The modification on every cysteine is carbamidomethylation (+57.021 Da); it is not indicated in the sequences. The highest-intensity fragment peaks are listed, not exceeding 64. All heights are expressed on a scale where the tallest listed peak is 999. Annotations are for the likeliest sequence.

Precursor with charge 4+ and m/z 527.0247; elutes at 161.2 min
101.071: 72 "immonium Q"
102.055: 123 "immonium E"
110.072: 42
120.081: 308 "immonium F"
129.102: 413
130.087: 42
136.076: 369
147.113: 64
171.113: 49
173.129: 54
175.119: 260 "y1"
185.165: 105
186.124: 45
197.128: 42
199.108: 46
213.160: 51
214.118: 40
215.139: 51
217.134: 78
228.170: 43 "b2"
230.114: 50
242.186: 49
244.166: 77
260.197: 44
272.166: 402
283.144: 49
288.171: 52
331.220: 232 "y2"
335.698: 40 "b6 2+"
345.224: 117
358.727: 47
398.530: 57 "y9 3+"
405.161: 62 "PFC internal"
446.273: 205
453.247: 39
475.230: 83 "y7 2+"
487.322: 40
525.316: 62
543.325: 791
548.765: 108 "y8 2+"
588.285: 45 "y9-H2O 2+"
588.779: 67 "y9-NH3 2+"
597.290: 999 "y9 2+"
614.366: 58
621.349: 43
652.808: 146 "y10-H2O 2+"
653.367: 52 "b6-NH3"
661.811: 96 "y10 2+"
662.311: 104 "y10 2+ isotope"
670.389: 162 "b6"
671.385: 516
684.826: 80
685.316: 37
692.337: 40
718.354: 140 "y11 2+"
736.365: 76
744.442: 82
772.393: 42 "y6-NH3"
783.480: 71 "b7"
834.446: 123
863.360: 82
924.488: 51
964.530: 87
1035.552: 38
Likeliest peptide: VKNVTQIEPFCLETDRR (confident, 99%)
Mods: only the fixed ones
Molecular formula: C90H149N27O29S
Monoisotopic mass: 2104.0735 Da
Protein match: Targeting protein for Xklp2 (TPX2, Q9ULW0)
Position in protein: 584-600
Precursor neutral mass: 2104.070 Da
Order not fixed by the main ion series: V1-K2, N3-Q6, C11-D15

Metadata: Biological source: Homo sapiens. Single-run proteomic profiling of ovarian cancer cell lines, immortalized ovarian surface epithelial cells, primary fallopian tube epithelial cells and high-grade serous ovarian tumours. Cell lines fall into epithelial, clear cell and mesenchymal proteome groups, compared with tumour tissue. Conditions of this sample: material: cell line; strain: PEO1. The digest was prepared with trypsin. Method used for fragmentation: HCD.